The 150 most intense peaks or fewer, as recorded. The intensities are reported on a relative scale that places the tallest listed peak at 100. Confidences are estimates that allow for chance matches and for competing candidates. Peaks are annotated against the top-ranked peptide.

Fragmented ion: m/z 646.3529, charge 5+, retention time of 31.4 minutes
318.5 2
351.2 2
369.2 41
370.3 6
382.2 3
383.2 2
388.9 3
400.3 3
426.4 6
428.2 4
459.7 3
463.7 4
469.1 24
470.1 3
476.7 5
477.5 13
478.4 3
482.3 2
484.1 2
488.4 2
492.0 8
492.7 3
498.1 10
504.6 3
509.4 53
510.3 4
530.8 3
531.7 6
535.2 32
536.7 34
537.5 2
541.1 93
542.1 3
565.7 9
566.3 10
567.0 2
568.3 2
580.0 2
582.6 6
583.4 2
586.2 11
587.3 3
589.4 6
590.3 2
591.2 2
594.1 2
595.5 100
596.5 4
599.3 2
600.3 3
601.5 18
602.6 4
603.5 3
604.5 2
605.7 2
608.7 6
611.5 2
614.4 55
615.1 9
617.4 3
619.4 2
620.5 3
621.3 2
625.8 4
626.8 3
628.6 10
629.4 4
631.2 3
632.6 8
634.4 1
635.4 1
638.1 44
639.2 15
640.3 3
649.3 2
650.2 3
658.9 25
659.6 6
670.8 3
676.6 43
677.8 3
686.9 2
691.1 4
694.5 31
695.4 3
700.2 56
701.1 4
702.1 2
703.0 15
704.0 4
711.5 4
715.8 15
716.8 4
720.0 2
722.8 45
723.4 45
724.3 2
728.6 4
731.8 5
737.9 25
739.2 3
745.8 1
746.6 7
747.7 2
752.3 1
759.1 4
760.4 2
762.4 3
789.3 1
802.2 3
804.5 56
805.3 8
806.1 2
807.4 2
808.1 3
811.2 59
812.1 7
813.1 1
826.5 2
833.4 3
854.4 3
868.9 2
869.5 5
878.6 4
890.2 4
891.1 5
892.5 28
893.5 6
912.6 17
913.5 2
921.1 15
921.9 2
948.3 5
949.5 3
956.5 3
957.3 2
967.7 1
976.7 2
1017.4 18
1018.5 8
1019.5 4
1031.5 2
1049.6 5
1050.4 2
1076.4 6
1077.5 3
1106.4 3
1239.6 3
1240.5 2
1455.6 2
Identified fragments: y3+ 369.2, y3+ M+1 370.3, b4++ 477.5, y9++ 509.4, y15+++ 536.7, y10++ 565.7, y11++ 601.5, b12+++ 614.4, b13+++ 638.1, y12++ 658.9, b14+++ 676.6, y13++ 694.5, b15+++ 700.2, b8++ 703.0, y14++ 722.8, y15++ 804.5, b10++ 811.2, b11++ 892.5, y17++ 912.6, b12++ or y23+++ 921.1, y9+ 1017.4, y9+ M+1 1018.5
Plausible peptides:
#1 [+229.1629]-THQK[+229.1629]PIIQSEYGADAIPGIHEDPPR (0.99)
PTMs: a TMT 6/10/11-plex tag on the N-terminus and a TMT 6/10/11-plex tag on K4 | Formula: C138[13C]8H229N37[15N]2O43 | Matched intensity: 48% | Bond coverage: 10 of 24 | Taxon: Mus musculus

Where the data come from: The sample is from Mus musculus. The digesting enzyme was trypsin. Precursors were fragmented using CID; instrument: LTQ Orbitrap Velos. Fragment m/z values are accurate only to about 0.5.